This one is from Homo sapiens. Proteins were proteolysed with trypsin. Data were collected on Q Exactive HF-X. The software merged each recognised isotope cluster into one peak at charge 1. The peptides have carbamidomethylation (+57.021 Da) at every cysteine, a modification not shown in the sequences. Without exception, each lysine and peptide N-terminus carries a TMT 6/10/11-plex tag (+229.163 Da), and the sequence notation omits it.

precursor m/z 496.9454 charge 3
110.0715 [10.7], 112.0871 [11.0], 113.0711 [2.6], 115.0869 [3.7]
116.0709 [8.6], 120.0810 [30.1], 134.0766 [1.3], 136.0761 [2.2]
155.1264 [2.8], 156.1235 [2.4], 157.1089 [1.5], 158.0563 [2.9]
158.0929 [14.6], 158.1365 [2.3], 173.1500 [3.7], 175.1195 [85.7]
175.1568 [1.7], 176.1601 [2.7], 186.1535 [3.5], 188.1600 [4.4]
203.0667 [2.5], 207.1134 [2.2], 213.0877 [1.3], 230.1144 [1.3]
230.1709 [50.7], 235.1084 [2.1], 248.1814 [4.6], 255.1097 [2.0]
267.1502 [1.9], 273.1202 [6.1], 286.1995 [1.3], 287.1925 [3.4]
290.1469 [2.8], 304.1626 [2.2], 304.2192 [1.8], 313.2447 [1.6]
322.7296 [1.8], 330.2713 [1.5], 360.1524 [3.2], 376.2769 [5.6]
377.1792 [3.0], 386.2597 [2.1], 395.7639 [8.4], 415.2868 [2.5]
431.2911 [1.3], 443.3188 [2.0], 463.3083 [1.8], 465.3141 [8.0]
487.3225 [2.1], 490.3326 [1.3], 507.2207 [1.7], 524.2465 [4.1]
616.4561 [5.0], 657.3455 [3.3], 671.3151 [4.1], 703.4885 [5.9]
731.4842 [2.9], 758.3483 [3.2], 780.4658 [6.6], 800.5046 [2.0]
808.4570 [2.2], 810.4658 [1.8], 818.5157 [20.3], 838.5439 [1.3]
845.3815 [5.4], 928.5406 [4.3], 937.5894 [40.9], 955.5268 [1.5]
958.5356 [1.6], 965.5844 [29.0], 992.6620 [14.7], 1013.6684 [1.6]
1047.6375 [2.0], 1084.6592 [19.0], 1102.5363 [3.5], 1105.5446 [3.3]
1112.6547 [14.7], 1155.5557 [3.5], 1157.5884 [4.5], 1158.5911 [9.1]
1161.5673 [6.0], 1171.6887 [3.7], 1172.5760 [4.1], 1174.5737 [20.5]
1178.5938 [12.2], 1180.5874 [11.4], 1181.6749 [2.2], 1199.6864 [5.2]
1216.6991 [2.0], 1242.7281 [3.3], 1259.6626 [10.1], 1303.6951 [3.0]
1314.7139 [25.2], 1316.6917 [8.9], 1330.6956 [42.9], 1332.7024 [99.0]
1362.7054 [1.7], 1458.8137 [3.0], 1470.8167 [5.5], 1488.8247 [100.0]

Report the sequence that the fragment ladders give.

The neutral mass is 1487.814 Da for the 3+ precursor at m/z 496.9454.

y ions in order from the C-terminus, measured from water plus a proton (19.018):
y1 175.1195: +156.1017 = R
y2 290.1469: +115.0274 = D
y3 377.1792: +87.0323 = S
y4 524.2465: +147.0673 = F
y5 671.3151: +147.0686 = F
y6 758.3483: +87.0332 = S
y7 845.3815: +87.0332 = S
Step from the final y ion to the whole peptide (MH+): 643.44 = perhaps G + K(+229.16), after taking off the terminal +229.16 (order unknown)

b series | from N-terminus | start H+ (1.007):
b1 287.1925: +286.1852 = G with the terminal +229.16
b3 731.4842: +444.2917 = perhaps K(+229.16) + S (order unknown)
b4 818.5157: +87.0315 = S
b5 965.5844: +147.0687 = F
b6 1112.6547: +147.0703 = F
b7 1199.6864: +87.0317 = S
b8 1314.7139: +115.0275 = D
Gap between the last b ion and the whole peptide (MH+, less water): 156.10 = R

Joining the ladders at b 287.1925 and y 845.3815: 357.25 = K(+229.16)

Match = GKSSFFSDR, mass (calc.) = 1487.814 Da.

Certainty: 99%
Labelled peaks: 175.1195 -> y1; 290.1469 -> y2; 377.1792 -> y3; 524.2465 -> y4; 671.3151 -> y5; 758.3483 -> y6; 845.3815 -> y7; 287.1925 -> b1; 322.7296 -> b2(2+); 731.4842 -> b3; 818.5157 -> b4; 965.5844 -> b5; 1112.6547 -> b6; 1199.6864 -> b7; 1314.7139 -> b8; 157.1089 -> y1-18; 158.0929 -> y1-17; 273.1202 -> y2-17; 360.1524 -> y3-17; 507.2207 -> y4-17; 800.5046 -> b4-18; 1181.6749 -> b7-18; 616.4561 -> a2; 703.4885 -> a3; 937.5894 -> a5; 1084.6592 -> a6; 1171.6887 -> a7; 1488.8247 -> precursor; 112.0871 -> immonium R-17; 120.0810 -> immonium F; 230.1709 -> whole tag